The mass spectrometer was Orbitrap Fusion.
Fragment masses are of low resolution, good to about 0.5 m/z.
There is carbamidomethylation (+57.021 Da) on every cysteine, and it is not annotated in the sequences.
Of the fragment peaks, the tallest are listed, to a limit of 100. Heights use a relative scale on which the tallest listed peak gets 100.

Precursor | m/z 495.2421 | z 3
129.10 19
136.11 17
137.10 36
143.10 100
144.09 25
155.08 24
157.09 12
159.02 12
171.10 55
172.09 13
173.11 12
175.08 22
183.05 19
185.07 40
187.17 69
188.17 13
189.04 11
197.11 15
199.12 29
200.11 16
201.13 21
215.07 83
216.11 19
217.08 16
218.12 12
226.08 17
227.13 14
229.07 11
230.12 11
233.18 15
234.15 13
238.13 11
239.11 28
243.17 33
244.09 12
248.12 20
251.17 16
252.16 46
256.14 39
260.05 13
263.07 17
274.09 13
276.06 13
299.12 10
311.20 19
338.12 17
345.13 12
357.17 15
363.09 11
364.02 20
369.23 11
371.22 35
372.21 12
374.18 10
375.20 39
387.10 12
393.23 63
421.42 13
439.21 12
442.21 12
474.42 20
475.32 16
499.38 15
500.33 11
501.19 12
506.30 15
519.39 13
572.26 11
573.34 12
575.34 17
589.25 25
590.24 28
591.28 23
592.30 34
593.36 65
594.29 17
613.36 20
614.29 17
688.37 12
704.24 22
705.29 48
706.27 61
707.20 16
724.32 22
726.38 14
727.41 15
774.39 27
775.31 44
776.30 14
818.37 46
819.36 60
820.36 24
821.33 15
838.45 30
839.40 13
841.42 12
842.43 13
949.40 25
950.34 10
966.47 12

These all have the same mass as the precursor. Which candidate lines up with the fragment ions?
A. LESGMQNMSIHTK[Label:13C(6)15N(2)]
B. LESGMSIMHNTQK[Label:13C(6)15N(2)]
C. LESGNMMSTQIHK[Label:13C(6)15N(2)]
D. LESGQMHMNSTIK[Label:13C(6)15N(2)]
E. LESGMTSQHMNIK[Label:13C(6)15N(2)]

A, which is LESGMQNMSIHTK[Label:13C(6)15N(2)]. The number of matched b and y ions is 13 for A, 4 for B, 4 for C, 7 for D and 5 for E.

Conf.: very high
Marked peaks: y1-H2O (137.10) | y1 (155.08) | a2 (215.07) | y2-H2O (238.13) | y2-NH3 (239.11) | b2 (243.17) | y2 (256.14) | b4-H2O (369.23) | b4 (387.10) | y3 (393.23) | y4 (506.30) | y5-H2O (575.34) | y5 (593.36) | y5 isotope (594.29) | y6 (724.32) | y7 (838.45) | y7 isotope (839.40) | y8 (966.47)